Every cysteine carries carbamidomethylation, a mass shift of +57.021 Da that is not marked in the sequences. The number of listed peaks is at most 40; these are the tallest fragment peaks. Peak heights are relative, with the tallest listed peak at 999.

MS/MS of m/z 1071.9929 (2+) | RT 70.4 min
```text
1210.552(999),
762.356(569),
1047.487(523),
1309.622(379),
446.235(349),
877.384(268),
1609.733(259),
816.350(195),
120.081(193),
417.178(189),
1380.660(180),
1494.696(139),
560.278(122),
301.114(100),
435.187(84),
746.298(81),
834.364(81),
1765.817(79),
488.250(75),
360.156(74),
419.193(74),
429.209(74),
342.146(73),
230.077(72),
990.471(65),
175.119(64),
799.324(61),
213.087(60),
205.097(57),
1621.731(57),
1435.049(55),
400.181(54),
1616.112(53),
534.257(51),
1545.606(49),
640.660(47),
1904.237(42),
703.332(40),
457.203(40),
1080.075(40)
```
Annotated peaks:
| m/z | ion |
|---|---|
| 175.119 | y1 +R |
| 446.235 | y4 +PSS |
| 560.278 | y5 +N |
| 762.356 | y7 +AM |
| 877.384 | y8 +D |
| 990.471 | y9 +I |
| 1047.487 | y10 +G |
| 1210.552 | y11 +Y |
| 1309.622 | y12 +V |
| 1380.660 | y13 +A |
| 1494.696 | y14 +N |
| 1609.733 | y15 +N[Deamidated] |
| 1765.817 | y17 +GV |
| 435.187 | b4 |
| 534.257 | b5 +V |
| 834.364 | b8 +N[Deamidated]NA |
| 429.209 | y4-NH3 |
| 213.087 | b2-H2O |
| 360.156 | b3-H2O |
| 417.178 | b4-H2O |
| 746.298 | b7-NH3 |
| 816.350 | b8-H2O |
| 205.097 | internal FG |
| 230.077 | internal N[Deamidated]N |
| 301.114 | internal N[Deamidated]NA |
| 400.181 | internal VN[Deamidated]NA |
| 419.193 | internal FGVN[Deamidated] |
| 120.081 | imm(F) |
Top hit: ETFGVN[Deamidated]NAVYGIDAMNPSSR [98%]
Chemical formula: C91H139N25O33S
Theoretical neutral mass: 2141.9688 Da
Intensity explained: 90%
Taxon: Homo sapiens

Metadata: Origin (species): Homo sapiens. Recorded for this sample: clinical group: histologically normal; time: adult; material: pancreas; extract: basic reversed-phase peptide fractionation; method: basic reversed-phase fractionation, LTQ Orbitrap Elite; fraction: 11. Protease used: trypsin. Fragment ions were generated by HCD.